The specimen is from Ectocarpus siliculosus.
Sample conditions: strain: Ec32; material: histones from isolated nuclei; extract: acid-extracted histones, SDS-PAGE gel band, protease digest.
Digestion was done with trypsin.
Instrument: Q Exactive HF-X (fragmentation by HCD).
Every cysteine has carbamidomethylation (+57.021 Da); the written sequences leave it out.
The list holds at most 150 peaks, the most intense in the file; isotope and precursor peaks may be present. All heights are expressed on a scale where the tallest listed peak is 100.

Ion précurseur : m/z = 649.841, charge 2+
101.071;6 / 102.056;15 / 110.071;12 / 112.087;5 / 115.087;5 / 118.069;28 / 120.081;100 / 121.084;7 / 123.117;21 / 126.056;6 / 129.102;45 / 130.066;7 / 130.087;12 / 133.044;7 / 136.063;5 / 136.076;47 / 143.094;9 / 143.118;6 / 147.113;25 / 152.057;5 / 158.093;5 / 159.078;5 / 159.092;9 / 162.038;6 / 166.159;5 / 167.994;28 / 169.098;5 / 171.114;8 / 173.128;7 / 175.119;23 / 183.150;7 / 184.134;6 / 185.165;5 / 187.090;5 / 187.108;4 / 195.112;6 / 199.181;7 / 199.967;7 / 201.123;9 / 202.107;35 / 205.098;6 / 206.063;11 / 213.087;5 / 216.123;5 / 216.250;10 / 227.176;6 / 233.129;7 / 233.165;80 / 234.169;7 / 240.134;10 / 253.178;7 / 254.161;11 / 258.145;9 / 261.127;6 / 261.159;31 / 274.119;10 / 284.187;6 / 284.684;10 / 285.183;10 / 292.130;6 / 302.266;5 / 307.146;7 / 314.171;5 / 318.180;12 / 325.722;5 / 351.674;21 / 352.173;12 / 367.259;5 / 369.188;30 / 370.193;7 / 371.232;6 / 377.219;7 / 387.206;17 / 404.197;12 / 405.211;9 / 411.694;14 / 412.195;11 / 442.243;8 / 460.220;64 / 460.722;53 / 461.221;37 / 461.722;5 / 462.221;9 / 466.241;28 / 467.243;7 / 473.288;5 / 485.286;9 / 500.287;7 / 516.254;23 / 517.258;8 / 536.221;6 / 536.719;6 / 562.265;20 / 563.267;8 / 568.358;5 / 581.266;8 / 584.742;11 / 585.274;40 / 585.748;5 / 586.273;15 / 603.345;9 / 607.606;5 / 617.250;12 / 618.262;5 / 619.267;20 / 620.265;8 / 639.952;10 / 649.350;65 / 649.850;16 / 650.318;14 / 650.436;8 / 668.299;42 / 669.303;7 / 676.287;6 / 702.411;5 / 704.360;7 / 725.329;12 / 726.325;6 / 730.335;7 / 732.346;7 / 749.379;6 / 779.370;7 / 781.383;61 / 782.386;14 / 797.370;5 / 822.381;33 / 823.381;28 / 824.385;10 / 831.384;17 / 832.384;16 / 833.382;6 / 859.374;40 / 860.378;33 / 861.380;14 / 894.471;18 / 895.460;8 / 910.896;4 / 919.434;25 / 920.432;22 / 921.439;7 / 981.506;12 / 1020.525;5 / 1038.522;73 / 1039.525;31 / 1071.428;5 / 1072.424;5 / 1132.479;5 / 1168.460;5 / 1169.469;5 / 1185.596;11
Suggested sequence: LFGSILSDGSFR
Assignment confidence: 0.99
Protein match: Ribosomal protein L31 (rpl31, E6ZET8)
Position in protein: 9-20
Measured neutral mass: 1297.667 Da
Residues the ladder does not order: G9-F11
Identified fragments:
m/z 112.087: imm(R-NH3)
m/z 120.081: imm(F)
m/z 121.084: imm(F) 13C
m/z 158.093: y1-NH3
m/z 175.119: y1
m/z 233.165: a2
m/z 234.169: a2 13C
m/z 240.134: internal GSI-H2O
m/z 258.145: internal GSI
m/z 261.159: b2
m/z 274.119: internal FGS-H2O
m/z 292.130: internal FGS
m/z 318.180: b3
m/z 371.232: internal GSIL
m/z 377.219: a4
m/z 387.206: b4-H2O
m/z 405.211: b4
m/z 466.241: y4
m/z 467.243: y4 13C
m/z 500.287: b5-H2O
m/z 581.266: y5
m/z 668.299: y6
m/z 669.303: y6 13C
m/z 781.383: y7
m/z 782.386: y7 13C
m/z 894.471: y8
m/z 981.506: y9
m/z 1020.525: y10-H2O
m/z 1038.522: y10
m/z 1039.525: y10 13C
m/z 1185.596: y11